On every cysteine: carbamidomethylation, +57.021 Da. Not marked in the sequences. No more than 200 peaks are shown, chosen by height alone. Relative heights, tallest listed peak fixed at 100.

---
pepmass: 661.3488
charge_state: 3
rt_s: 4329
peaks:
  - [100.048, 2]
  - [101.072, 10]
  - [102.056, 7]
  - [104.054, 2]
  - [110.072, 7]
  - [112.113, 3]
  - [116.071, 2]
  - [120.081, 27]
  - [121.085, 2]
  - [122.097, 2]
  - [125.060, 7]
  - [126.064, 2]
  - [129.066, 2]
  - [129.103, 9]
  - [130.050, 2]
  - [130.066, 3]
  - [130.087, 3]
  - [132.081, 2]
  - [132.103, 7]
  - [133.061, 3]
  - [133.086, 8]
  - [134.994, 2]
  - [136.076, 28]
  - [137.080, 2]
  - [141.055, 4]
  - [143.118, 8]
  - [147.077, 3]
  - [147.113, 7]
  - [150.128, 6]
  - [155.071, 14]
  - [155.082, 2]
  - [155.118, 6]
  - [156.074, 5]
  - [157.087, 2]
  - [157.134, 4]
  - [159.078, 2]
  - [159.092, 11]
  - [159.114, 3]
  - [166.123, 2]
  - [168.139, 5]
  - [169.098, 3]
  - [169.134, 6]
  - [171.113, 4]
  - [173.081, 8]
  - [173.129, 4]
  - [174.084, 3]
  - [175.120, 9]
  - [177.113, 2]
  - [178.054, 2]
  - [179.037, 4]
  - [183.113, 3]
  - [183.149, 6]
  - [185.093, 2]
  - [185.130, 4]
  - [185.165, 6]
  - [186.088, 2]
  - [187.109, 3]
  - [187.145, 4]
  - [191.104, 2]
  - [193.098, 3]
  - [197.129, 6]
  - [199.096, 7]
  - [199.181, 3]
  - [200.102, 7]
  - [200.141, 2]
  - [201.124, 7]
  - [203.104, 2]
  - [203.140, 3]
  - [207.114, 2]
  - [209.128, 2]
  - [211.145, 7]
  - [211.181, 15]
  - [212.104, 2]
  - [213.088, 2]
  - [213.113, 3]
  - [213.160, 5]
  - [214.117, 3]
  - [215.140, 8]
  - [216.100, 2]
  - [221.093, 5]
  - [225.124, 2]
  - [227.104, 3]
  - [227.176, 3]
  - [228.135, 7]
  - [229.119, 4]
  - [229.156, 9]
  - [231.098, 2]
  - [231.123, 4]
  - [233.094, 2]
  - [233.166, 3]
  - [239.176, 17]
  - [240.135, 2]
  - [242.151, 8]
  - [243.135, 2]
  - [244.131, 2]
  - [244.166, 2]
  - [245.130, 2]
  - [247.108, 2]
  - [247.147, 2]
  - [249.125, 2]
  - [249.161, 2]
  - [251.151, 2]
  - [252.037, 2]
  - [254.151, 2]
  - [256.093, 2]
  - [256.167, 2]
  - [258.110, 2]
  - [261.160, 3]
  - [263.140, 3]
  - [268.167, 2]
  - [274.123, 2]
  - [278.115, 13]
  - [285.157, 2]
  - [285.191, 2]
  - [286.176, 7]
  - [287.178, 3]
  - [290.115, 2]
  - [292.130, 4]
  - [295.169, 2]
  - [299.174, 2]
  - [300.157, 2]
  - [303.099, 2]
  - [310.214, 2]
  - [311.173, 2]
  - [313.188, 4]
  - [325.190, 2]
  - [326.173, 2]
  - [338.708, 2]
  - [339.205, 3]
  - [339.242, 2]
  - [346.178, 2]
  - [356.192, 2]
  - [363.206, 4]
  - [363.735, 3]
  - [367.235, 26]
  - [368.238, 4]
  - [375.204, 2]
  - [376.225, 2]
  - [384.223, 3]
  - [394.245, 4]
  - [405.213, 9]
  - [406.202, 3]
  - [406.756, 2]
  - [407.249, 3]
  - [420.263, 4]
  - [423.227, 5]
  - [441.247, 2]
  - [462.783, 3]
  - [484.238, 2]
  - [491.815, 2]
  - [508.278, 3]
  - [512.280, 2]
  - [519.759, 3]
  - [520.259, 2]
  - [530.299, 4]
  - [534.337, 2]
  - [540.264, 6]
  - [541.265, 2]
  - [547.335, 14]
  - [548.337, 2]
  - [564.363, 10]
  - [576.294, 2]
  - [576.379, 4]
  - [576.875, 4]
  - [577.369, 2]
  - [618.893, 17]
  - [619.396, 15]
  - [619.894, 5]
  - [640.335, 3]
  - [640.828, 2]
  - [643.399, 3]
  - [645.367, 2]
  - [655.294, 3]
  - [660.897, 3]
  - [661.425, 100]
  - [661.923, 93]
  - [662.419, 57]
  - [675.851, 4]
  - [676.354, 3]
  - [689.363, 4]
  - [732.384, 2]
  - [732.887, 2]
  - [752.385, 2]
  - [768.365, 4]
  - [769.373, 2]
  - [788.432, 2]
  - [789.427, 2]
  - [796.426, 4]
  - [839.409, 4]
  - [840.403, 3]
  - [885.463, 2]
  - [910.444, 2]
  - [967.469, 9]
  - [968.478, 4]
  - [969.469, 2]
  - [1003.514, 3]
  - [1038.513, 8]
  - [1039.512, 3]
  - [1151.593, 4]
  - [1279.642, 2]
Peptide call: YGGLGALAGALAGAAIDHNNR
Match confidence: 99%
Also possible: -
Modifications: none | Elemental formula: C85H136N28O27 | Mass error: +5.8 ppm | Bond coverage: 15 of 20 | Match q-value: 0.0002 | Order not shown by the fragments: Y1-G2, G5-A6, G9-A10, H18-N20
Annotation:
immonium Y	136.076
b3	278.115
y9	967.469
y1	175.120
y10	1038.513
immonium H	110.072
y4	540.264
b2	221.093
y6	768.365
y7	839.409
y9 M+1	968.478
y14 2+	675.851
y17 2+	796.426
y11	1151.593
y10 M+1	1039.512
y14 2+ M+1	676.354
y10 2+	519.759
y13 2+	640.335
y5	655.294
a2	193.098
y15 2+	732.384
y13	1279.642
y8	910.444
y15 2+ M+1	732.887
y10 2+ M+1	520.259
y6 M+1	769.373
y11 2+	576.294
y9 2+	484.238
y4 M+1	541.265
immonium Y M+1	137.080

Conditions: Digestion was done with trypsin. Mass spectrometer: Q Exactive. Fragmentation method: HCD.